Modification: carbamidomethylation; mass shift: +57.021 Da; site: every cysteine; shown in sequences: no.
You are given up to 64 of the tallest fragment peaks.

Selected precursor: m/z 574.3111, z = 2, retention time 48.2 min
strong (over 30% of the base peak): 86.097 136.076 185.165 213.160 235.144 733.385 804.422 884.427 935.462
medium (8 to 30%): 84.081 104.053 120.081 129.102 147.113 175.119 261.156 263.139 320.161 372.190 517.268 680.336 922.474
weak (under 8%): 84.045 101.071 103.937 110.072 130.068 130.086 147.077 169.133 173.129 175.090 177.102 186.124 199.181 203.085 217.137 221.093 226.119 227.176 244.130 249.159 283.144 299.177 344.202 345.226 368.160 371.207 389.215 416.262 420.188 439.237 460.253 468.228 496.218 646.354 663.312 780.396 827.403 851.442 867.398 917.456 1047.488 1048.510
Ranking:
* VIMASETAGIR (99%)
Modifications: none | Formula: C48H86N14O16S | Mass error: +0.8 ppm | Matched intensity: 42% | Bonds covered: 7 of 10 | Source protein: Putative lipoprotein (PBR_1238, D8DYY9) | Location: 209-219 | Observed mass: 1146.608 Da
Marked peaks:
E-H2O immonium 84.045
L/I immonium 86.097
M immonium 104.053
int(MA-CO) 175.090
y1 175.119
a2 185.165
int(MA) 203.085
b2 213.160
b3 344.202
y3 345.226
y4 416.262
y6 646.354
y7 733.385
y8 804.422
y9-H2O 917.456
y9 935.462
Further peaks fit a co-eluting peptide: VYGFYGAQNK (2+), giving y1 147.113, y2 261.156, b2 263.139, b3 320.161, y3 389.215, y4 460.253, y6 680.336, y7 827.403, y8 884.427, y9 1047.488

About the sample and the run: The sample material stems from Segatella baroniae B14. The sample: strain: B14; material: cells; medium: M2-B. Peptides were generated by digestion with trypsin. Which instrument and fragmentation? Q Exactive HF and HCD.